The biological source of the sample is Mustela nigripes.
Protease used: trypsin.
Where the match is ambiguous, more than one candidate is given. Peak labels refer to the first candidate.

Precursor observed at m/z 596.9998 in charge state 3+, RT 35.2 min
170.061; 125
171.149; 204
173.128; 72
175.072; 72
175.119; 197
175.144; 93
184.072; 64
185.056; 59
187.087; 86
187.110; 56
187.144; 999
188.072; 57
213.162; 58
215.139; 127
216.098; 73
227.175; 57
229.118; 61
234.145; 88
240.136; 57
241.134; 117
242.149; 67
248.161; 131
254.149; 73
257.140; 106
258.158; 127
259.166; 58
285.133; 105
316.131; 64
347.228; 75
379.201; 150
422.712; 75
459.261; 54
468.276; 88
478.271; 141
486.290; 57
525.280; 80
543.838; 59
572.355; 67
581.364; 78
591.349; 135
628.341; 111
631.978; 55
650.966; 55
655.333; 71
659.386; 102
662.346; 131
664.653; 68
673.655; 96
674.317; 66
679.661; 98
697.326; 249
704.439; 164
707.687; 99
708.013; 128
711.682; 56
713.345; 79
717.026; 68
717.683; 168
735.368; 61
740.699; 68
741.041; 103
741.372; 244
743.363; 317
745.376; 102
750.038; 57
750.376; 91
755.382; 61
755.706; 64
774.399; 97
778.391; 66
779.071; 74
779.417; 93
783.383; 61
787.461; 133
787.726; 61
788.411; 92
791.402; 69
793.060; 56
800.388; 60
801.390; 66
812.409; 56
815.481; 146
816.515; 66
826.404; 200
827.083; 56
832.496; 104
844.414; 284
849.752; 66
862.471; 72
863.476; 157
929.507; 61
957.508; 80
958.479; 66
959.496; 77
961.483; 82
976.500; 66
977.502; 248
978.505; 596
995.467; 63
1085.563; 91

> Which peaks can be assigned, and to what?
248.161: y2
379.201: y3
422.712: b7^2
478.271: y4
591.349: y5
628.341: b5
704.439: y6
743.363: b6
826.404: b7-18
832.496: y7
844.414: b7
929.507: a8
957.508: b8
1085.563: b9

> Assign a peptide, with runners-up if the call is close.
LRETQDTLQLLVMTK [very high, 99%]

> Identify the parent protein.
Tektin (TEKT5, M3YT93, Mustela putorius), residues 437 to 451.